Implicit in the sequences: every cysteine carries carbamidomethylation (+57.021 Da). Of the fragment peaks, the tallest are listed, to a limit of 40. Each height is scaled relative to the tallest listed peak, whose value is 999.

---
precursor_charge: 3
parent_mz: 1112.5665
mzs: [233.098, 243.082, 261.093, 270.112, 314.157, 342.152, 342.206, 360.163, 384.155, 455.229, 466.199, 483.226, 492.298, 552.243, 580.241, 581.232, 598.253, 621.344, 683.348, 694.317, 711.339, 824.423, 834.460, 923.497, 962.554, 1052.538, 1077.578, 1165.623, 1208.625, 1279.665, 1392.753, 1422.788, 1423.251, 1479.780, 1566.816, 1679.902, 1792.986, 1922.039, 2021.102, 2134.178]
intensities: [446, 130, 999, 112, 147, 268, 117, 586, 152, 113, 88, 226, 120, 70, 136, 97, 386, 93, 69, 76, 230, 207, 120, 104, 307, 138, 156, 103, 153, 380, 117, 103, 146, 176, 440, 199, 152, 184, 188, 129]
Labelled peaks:
a2 233.10
b2-H2O 243.08
b2 261.09
int(PGD) 270.11
b3-H2O 342.15
int(DII) 342.21
b3 360.16
y4 492.30
y5 621.34
y7 834.46
y8 962.55
y9 1077.58
y10 1208.63
y11 1279.67
y12 1392.75
y26 2+ 1423.25
y13 1479.78
y14 1566.82
y15 1679.90
y16 1792.99
y17 1922.04
y18 2021.10
y19 2134.18
Best hit: EMVMPGDN(deam)VDIIVELISSIAMDKNVEFAVR
Match confidence: 65%
Alternative assignments: EMVMPGDNVDIIVELISSIAMDKNVEFAVR selected as M+1, 35%
The 1 Da shift has two readings: isotope or deamidation.

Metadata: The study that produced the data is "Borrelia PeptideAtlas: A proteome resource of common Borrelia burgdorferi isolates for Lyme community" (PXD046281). organism=Borreliella burgdorferi. The sample: strain: B31; time: stationary phase; method: Q Exactive.